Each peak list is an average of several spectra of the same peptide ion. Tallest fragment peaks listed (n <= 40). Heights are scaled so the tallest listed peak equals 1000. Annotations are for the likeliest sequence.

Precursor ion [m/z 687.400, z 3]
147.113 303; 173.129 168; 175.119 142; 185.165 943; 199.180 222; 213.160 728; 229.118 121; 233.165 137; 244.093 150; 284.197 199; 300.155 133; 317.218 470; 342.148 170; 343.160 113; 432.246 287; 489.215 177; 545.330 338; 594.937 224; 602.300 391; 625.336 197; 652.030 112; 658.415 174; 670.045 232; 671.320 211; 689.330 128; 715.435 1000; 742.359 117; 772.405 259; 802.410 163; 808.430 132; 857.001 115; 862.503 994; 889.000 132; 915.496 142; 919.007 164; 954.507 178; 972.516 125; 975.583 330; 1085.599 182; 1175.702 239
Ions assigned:
  147.113 y1 +K
  317.218 y3 +GI
  432.246 y4 +D
  545.330 y5 +L
  658.415 y6 +I
  715.435 y7 +G
  862.503 y8 +F
  975.583 y9 +L
  1175.702 y11 +SL
  889.000 y16++
  213.160 b2 +VI
  284.197 b3 +A
  625.336 b6 +PPM(+15.99)
  772.405 b7 +F
  972.516 b9 +IS
  1085.599 b10 +L
  857.001 y16-CH4SO++
  954.507 b9-H2O
  185.165 a2
  229.118 internal LD
  342.148 internal PPM(+15.99)
  489.215 internal PPM(+15.99)F
  602.300 internal PPM(+15.99)FI
  689.330 internal PPM(+15.99)FIS
Peptide candidates:
1. VIAPPM(+15.99)FISLLFGILDGIK - 0.99
Chemical formula: C100H162N20O24S | Intensity explained: 76% | Cleavages seen: 14 of 18 | From protein: Branched-chain amino acid permease BrnQ (brnQ, P0AD99) | Position in protein: 370-388 | Residues the ladder does not order: V1-I2, P4-M6, G17-I18

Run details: Origin (species): Escherichia coli. Fragmented by HCD.